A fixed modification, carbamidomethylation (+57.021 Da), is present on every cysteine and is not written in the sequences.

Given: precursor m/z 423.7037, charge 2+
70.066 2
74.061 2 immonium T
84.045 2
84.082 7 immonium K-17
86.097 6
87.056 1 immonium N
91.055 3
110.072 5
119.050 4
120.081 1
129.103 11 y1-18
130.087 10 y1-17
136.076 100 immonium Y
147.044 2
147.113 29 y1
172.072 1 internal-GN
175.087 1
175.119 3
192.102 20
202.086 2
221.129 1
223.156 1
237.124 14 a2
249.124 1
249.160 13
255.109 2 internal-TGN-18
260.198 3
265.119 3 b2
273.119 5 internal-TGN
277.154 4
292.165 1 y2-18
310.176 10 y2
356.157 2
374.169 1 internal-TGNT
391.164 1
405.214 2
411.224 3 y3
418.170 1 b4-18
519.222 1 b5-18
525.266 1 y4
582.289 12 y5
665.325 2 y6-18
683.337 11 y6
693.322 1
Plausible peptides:
#1 YTGNTYK, 99%
Modified residues: none | Formula: C38H55N9O13 | Calculated mass: 845.3919 Da | Cleavages seen: 6 of 6 | From protein: Fibronectin (Fn1, P11276) | Measured neutral mass: 845.393 Da

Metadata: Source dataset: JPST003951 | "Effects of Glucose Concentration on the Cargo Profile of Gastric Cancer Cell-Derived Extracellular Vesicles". Sampled organism(s): Mus musculus. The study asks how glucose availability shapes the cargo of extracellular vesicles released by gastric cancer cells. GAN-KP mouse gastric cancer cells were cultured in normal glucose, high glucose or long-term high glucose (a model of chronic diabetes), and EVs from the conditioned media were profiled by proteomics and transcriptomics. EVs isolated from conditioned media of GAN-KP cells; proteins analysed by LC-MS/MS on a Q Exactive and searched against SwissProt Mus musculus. Peptides were produced with trypsin as the protease. The instrument used was Q Exactive.